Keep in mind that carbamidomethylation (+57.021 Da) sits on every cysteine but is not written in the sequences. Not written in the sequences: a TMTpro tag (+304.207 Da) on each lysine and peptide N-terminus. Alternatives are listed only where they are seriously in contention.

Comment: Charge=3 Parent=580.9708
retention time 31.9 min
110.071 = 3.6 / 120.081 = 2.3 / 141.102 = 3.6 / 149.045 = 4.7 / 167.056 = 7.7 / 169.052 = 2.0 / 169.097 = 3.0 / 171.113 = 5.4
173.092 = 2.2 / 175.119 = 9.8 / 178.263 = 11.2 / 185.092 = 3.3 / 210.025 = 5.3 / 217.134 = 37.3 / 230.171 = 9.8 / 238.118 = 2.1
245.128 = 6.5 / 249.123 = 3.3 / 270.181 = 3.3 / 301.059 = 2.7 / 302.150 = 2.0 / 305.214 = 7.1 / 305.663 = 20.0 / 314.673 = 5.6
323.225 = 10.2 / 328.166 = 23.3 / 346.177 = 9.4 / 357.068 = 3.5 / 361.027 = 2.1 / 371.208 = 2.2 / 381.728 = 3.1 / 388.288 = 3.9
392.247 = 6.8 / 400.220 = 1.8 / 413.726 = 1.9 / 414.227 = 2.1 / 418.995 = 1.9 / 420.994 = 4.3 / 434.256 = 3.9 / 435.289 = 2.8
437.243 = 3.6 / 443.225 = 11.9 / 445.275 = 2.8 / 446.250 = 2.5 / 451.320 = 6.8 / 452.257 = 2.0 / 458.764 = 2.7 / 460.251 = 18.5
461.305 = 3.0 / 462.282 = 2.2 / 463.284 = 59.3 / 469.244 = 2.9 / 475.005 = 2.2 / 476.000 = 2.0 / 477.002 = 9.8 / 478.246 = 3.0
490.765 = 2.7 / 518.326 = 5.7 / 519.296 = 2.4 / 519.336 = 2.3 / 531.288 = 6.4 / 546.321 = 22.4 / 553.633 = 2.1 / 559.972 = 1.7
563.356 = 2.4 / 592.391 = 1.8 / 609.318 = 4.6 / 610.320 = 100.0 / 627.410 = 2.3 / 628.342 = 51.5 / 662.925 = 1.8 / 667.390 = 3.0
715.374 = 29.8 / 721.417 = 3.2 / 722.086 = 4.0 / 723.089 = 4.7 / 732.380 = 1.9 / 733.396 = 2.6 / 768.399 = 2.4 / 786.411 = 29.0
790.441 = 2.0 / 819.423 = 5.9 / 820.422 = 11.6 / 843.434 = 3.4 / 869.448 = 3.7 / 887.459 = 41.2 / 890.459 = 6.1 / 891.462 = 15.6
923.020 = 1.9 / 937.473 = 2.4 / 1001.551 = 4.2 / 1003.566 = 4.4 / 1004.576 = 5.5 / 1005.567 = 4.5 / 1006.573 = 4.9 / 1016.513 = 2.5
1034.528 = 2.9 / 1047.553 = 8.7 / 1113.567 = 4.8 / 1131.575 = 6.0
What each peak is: 175.119 -> y1, 460.251 -> y4, 531.288 -> y5, 628.342 -> y6, 314.673 -> y6(2+), 715.374 -> y7, 786.411 -> y8, 887.459 -> y9, 1034.528 -> y10, 1131.575 -> y11, 392.247 -> b1, 463.284 -> b2, 610.320 -> b3, 1113.567 -> b8, 443.225 -> y4-NH3, 768.399 -> y8-H2O, 869.448 -> y9-H2O, 1016.513 -> y10-H2O, 445.275 -> b2-H2O, 546.321 -> b3-CH4SO, 790.441 -> b5-CH4SO, 937.473 -> b6-H2O, 435.289 -> a2, 141.102 -> internal PA-CO, 169.097 -> internal PA, 173.092 -> internal TA, 185.092 -> internal SP, 217.134 -> internal PF-CO, 245.128 -> internal PF, 249.123 -> internal FT, 328.166 -> internal PFT-H2O, 346.177 -> internal PFT, 120.081 -> immonium F, 305.214 -> whole tag
Best match: SAM(ox)PFTASPAPSTR, secure
Modified residues: oxidation on M3
Share of listed intensity explained: 64%
Order taken from the database: P11-T13

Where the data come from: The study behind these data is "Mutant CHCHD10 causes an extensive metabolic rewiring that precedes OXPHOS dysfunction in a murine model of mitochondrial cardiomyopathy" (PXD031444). The sample analysed here came from Mus musculus. Sample conditions: material: heart. Digestion: trypsin. These are HCD spectra acquired on Orbitrap Fusion Lumos.